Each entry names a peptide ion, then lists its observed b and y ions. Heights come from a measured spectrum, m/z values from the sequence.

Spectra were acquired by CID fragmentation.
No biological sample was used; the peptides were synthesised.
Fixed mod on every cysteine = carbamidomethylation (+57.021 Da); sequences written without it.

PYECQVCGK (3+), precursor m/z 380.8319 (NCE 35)
147.113 9 y1
204.134 6 y2
232.120 2 y4++
261.123 15 b2
296.150 14 y5++
364.165 92 y3
376.165 2 y6++
390.166 14 b3
440.686 41 y7++
463.233 2 y4
522.218 100 y8++
550.197 9 b4
591.292 2 y5
678.255 1 b5
751.323 2 y6
777.324 4 b6
1043.428 1 y8

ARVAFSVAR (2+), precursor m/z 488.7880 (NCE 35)
175.119 51 y1
228.146 23 b2
246.156 8 y2
273.163 1 b5++
290.166 2 y5++
316.679 5 b6++
327.214 8 b3
345.224 24 y3
366.214 4 b7++
375.219 43 y7++
398.251 6 b4
432.257 42 y4
453.269 19 y8++
545.319 34 b5
579.325 42 y5
632.352 79 b6
650.362 69 y6
731.420 50 b7
749.430 100 y7
802.457 68 b8

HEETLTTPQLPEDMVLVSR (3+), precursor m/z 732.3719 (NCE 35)
249.103 1 b4++
262.151 13 y2
267.109 1 b2
287.190 1 y5++
352.710 1 y6++
356.169 1 b6++
361.219 12 y3
396.151 1 b3
410.223 1 y7++
455.219 1 b8++
474.303 16 y4
497.199 1 b4
519.249 13 b9++
523.271 79 y9++
573.372 7 y5
575.791 59 b10++
579.813 16 y10++
610.283 5 b5
624.317 5 b11++
688.838 1 b12++
692.369 78 y12++
704.412 8 y6
711.331 13 b6
742.893 2 y13++
746.352 1 b13++
793.416 3 y14++
811.872 4 b14++
812.378 49 b7
819.439 5 y7
861.406 16 b15++
900.482 3 y16++
909.431 8 b8
917.948 20 b16++
948.482 3 y8
1010.998 8 b18++
1029.525 1 y18++
1037.490 30 b9
1045.535 100 y9
1150.574 31 b10
1158.619 6 y10
1286.677 1 y11
1383.730 1 y12
1484.778 1 y13

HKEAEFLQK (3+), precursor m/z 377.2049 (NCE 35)
138.089 1 y2++
147.113 17 y1
194.631 5 y3++
198.106 2 b3++
233.624 15 b4++
266.161 22 b2
268.166 16 y4++
275.171 17 y2
298.145 13 b5++
332.687 6 y5++
368.205 29 y6++
371.680 100 b6++
388.255 31 y3
395.204 6 b3
428.222 20 b7++
432.727 2 y7++
466.241 13 b4
492.251 29 b8++
496.774 8 y8++
535.324 55 y4
595.283 13 b5
664.366 4 y5
735.404 1 y6
742.352 5 b6
855.436 6 b7
864.446 1 y7